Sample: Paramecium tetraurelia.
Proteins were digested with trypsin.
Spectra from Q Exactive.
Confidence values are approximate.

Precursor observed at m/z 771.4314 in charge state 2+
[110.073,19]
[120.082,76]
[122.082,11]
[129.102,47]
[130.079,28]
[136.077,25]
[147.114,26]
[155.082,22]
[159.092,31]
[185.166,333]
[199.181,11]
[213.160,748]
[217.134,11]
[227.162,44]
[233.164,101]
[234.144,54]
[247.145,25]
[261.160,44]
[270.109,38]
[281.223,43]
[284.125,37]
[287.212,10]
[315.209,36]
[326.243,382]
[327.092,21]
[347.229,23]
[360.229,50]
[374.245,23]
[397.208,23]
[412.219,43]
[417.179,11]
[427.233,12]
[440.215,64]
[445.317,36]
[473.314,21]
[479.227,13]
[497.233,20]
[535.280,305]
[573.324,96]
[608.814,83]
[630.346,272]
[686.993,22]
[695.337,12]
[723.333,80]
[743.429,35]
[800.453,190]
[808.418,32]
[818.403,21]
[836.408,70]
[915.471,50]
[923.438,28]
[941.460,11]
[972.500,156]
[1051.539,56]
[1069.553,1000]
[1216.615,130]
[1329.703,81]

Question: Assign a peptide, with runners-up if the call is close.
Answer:
- VILFPGDGIGPEISK (near certain)

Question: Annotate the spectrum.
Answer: imm(F) 120.082, y1-H2O 129.102, y1 147.114, int. PG 155.082, a2 185.166, b2 213.160, int. LF-CO 233.164, y2 234.144, int. LF 261.160, int. PGD 270.109, int. GPE 284.125, b3 326.243, y3 347.229, int. ILF 374.245, int. IGPE 397.208, int. FPGD 417.179, int. PGDGI 440.215, a4 445.317, b4 473.314, int. PGDGIG 497.233, y11^2+ 535.280, y5 573.324, y12^2+ 608.814, y6 630.346, y7 743.429, y8 800.453, y9 915.471, y10 972.500, y11-H2O 1051.539, y11 1069.553, y12 1216.615, y13 1329.703